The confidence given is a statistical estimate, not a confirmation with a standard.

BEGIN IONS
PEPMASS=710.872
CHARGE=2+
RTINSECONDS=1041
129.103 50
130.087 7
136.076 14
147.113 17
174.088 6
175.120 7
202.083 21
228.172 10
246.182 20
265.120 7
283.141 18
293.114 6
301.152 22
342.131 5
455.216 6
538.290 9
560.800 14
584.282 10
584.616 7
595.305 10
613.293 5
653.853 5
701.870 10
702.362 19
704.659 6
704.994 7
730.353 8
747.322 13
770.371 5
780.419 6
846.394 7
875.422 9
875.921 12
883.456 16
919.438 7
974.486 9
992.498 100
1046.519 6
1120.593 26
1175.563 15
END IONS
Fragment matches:
m/z 147.113: y1 +K
m/z 246.182: y2 +V
m/z 538.290: y4 +YE
m/z 780.419: y6 +EI
m/z 992.498: y8 +PD
m/z 1120.593: y9 +K
m/z 560.800: y9++
m/z 653.853: y11++ +SV
m/z 202.083: b2 +NS
m/z 301.152: b3 +V
m/z 770.371: b7
m/z 883.456: b8 +I
m/z 1046.519: b9 +Y
m/z 1175.563: b10 +E
m/z 129.103: y1-H2O
m/z 130.087: y1-NH3
m/z 228.172: y2-H2O
m/z 974.486: y8-H2O
m/z 283.141: b3-H2O
m/z 174.088: a2
m/z 701.870: precursor-H2O++
m/z 702.362: precursor-NH3++
m/z 265.120: int YE-CO
m/z 293.114: int YE
m/z 342.131: int PDE
m/z 455.216: int PDEI
m/z 747.322: int PDEIYE
m/z 136.076: imm Y
Possible identities: {"NSVKPDEIYEVK": "99%"}
Molecular formula: C63H101N15O22
Bond coverage: 10 of 11
Protein: Desulfoferrodoxin, ferrous iron-binding site (rbo, Q6LY36)
Residues: 27-38
Precursor neutral mass: 1419.729 Da
Order not shown by the fragments: P5-D6

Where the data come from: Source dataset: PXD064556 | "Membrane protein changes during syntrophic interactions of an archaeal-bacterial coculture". The study's record names Nitratidesulfovibrio vulgaris str. Hildenborough and Methanococcus maripaludis S2. Experimental condition: material: whole cells; medium: CCMA medium, anaerobic, 37 °C; time: stationary phase. The enzyme used for digestion was trypsin. MS2 spectra: HCD, acquired on Orbitrap Exploris 480.